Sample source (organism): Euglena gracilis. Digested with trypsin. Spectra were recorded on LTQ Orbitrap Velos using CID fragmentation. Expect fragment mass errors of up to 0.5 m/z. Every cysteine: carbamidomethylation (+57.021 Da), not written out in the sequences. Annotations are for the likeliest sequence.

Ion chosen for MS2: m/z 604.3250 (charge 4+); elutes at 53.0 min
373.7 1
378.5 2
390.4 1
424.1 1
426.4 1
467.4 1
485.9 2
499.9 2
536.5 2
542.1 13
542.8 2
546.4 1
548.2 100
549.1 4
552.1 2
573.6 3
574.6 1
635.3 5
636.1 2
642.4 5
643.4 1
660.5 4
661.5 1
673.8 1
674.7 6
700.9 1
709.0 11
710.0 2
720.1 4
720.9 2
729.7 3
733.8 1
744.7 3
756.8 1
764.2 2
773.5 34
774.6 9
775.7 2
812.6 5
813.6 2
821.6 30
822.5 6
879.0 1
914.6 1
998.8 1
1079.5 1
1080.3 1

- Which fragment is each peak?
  {"536.5": "y9²⁺", "635.3": "y11²⁺ +TP", "709.0": "y12²⁺ +F", "744.7": "y13²⁺ +A", "821.6": "y15²⁺ +PG", "548.2": "y15³⁺", "729.7": "y20³⁺", "660.5": "b6", "812.6": "y15-H2O²⁺", "542.1": "y15-H2O³⁺", "642.4": "b6-H2O", "643.4": "b6-H2O isotope", "661.5": "b6 isotope"}

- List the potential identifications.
    KVVVFSLPGAFTPTCSSNHLPR, probability 99%